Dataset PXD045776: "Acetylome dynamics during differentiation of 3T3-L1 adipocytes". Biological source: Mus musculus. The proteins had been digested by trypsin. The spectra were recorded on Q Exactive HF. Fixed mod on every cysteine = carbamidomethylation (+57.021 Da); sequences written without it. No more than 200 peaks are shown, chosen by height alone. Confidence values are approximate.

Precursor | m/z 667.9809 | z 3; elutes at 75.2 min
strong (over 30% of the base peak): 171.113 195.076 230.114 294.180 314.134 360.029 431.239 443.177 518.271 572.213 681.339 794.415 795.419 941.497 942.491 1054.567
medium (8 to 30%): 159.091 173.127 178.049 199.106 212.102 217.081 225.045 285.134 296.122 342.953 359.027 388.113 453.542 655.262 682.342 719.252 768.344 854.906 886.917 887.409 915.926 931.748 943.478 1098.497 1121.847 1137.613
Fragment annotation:
| m/z | ion |
|---|---|
| 294.180 | y2 |
| 431.239 | y3 |
| 518.271 | y4 |
| 681.339 | y5 |
| 794.415 | y6 |
| 941.497 | y7 |
| 1054.567 | y8 |
| 886.917 | y14^2+ |
| 230.114 | b2 |
| 1137.613 | y9-CH4SO |
| 212.102 | b2-H2O |
| 655.262 | b6-NH3 |
| 171.113 | internal PT-CO |
| 199.106 | internal PT |
| 217.081 | internal TD |
| 285.134 | internal HF |
| 296.122 | internal PTD-H2O |
| 314.134 | internal PTD |
| 443.177 | internal PTDE |
| 719.252 | internal PTDEEM(ox) |
| 682.342 | y5 iso1 |
| 795.419 | y6 iso1 |
Putative peptide: TQPTDEEM(ox)LFIYSHFK
Confidence in the match: 99%
Modified residues: oxidation on M8
Species: Mus musculus
Observed mass: 2000.921 Da